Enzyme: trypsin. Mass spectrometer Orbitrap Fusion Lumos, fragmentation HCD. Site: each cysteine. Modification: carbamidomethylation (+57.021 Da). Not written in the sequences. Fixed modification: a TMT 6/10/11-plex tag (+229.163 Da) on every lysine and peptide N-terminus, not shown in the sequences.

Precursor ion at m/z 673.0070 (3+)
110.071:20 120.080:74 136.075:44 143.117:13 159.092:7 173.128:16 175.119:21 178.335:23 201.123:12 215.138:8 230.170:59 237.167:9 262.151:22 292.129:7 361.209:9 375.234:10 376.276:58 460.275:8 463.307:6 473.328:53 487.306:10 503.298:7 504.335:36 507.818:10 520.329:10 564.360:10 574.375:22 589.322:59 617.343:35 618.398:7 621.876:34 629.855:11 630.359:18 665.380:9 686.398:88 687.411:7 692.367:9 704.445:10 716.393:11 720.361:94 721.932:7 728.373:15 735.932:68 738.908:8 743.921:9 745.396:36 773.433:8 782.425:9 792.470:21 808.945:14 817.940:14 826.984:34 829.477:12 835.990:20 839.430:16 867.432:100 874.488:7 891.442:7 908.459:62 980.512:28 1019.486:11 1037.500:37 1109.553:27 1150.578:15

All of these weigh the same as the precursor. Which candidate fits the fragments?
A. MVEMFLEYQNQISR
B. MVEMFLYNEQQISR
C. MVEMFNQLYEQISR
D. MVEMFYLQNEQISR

MVEMFLEYQNQISR, option A.

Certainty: high
Matched peaks:
120.080	imm F
136.075	imm Y
173.128	int(IS-CO)
175.119	y1
201.123	int(IS)
230.170	tag ion
262.151	y2
292.129	int(YQ)
361.209	b1
375.234	y3
460.275	b2
503.298	y4
589.322	b3
617.343	y5
692.367	a4
720.361	b4
728.373	y6-NH3
745.396	y6
839.430	a5
867.432	b5
891.442	y7-NH3
908.459	y7
980.512	b6
1019.486	y8-H2O
1037.500	y8
1109.553	b7
1150.578	y9